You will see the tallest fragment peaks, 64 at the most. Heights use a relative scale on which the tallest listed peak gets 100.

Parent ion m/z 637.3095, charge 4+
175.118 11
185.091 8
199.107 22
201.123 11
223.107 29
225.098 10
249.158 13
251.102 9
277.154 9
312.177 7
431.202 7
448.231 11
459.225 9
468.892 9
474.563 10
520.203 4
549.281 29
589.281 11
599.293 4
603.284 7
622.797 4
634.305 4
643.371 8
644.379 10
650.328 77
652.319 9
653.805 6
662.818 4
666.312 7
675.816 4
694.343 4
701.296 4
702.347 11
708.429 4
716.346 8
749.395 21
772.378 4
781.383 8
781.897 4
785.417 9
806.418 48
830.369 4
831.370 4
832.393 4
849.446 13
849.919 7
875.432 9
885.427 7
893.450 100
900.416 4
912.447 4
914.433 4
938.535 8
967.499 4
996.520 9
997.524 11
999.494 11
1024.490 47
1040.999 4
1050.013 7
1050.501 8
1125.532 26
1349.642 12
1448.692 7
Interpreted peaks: 175.12 [y_1+], 448.23 [y_3+], 549.28 [y_4+], 650.33 [y_5+], 749.40 [y_6+], 806.42 [y_7+], 893.45 [y_8+], 1024.49 [y_9+], 1125.53 [y_10+], 1448.69 [y_13+], 849.92 [y_15++], 199.11 [b_2+], 599.29 [b_11++], 474.56 [b_13+++], 431.20 [y_3-NH3+], 875.43 [y_8-H2O+], 622.80 [y_11-H2O++], 666.31 [y_12-H2O++], 830.37 [b_8-H2O+], 634.31 [b_12-NH3++], 1041.00 [b_20-H2O++], 185.09 [int. PS], 201.12 [int. VT], 223.11 [int. SY-CO], 225.10 [int. SH], 251.10 [int. SY], 520.20 [int. PSYGD]
Shortlist: {"TPSYGDLNHLVSHTMSGVTTC(+57.02)LR": 0.99}
Share of listed intensity explained: 66%
Bonds covered: 13 of 22
Neutral mass: 2545.209 Da

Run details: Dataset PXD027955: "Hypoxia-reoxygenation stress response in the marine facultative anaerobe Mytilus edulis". The sample was sourced from Mytilus edulis. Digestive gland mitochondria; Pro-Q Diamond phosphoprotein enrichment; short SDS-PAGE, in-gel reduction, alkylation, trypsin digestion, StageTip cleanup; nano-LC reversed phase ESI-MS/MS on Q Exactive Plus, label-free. The sample: material: digestive gland mitochondria; extract: phosphoprotein enrichment; treatment: hypoxia-reoxygenation (10 min anoxia, 15 min reoxygenation). The sample was digested using trypsin.